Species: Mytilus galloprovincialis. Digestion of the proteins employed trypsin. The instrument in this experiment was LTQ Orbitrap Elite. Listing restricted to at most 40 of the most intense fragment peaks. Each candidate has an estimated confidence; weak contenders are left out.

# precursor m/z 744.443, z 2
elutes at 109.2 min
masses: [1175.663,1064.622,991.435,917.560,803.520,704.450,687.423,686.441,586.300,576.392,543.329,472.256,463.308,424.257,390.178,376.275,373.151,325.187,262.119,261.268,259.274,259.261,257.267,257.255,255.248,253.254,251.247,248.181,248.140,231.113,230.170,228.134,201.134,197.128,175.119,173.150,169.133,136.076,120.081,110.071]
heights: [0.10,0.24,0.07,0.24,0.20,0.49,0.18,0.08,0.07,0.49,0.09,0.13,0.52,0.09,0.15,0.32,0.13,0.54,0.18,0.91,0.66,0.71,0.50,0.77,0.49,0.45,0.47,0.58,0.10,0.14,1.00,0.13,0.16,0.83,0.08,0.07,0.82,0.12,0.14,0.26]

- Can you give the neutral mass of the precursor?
  1486.871 Da, where the mass equals 2 times (m/z − 1.00728).

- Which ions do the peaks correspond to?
  376.275 -> y1 +K[TMT6plex], 463.308 -> y2 +S, 576.392 -> y3 +L, 704.450 -> y4 +Q, 803.520 -> y5 +V, 917.560 -> y6 +N, 1064.622 -> y7 +F, 197.128 -> b2 +VP, 424.257 -> b4 +VQ, 686.441 -> y4-H2O, 687.423 -> y4-NH3, 1175.663 -> y8-NH3, 169.133 -> a2, 325.187 -> internal-PVQ, 390.178 -> internal-QFN, 472.256 -> internal-PVQF, 586.300 -> internal-PVQFN, 120.081 -> imm. F, 230.170 -> tag ion

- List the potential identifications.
  VPVQFNVQLSK[TMT6plex] - 99%

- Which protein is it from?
  Uncharacterized protein (MGAL_10B007857, A0A8B6DKJ4), residues 480 to 490.

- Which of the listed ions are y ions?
  y1, y2, y3, y4, y5, y6 and y7.

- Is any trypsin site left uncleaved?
  No missed sites.

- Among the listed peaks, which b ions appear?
  b2 and b4.